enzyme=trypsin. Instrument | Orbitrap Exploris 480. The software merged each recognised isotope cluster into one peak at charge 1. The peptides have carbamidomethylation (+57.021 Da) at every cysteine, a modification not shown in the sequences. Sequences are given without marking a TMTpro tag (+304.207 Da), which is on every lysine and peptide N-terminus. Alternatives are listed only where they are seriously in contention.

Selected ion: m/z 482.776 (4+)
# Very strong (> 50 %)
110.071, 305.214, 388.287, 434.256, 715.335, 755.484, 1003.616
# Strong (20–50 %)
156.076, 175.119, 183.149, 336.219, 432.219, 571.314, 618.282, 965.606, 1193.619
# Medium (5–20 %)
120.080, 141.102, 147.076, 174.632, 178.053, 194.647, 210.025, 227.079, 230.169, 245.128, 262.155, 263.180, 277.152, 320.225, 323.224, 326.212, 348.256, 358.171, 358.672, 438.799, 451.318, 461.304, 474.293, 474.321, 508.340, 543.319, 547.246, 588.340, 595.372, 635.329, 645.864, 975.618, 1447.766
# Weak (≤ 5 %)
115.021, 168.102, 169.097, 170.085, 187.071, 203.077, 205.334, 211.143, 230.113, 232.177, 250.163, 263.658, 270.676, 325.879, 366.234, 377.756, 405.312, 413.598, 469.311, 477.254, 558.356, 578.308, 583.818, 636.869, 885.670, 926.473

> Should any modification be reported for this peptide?
No reportable modification.

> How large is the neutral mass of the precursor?
Neutral mass = 4 × (m/z − 1.00728) = 1927.075 Da.

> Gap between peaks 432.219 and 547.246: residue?
It works out to 115.027, which fits aspartate (D) (residue mass 115.027).

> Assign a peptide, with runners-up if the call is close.
EHKPLPADAADR
P(correct): 0.99

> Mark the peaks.
110.071: immonium H | 1003.616: b3 | 715.335: y7 | 305.214: tag ion | 434.256: b1 | 571.314: b2 | 432.219: y4 | 175.119: y1 | 183.149: PL-CO internal | 618.282: y6 | 547.246: y5 | 975.618: a3 | 277.152: b2-H2O^2 | 543.319: a2 | 141.102: PA-CO internal | 358.171: y7^2 | 169.097: PA internal | 187.071: AD internal | 211.143: PL internal

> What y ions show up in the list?
y1, y4, y5, y6 and y7.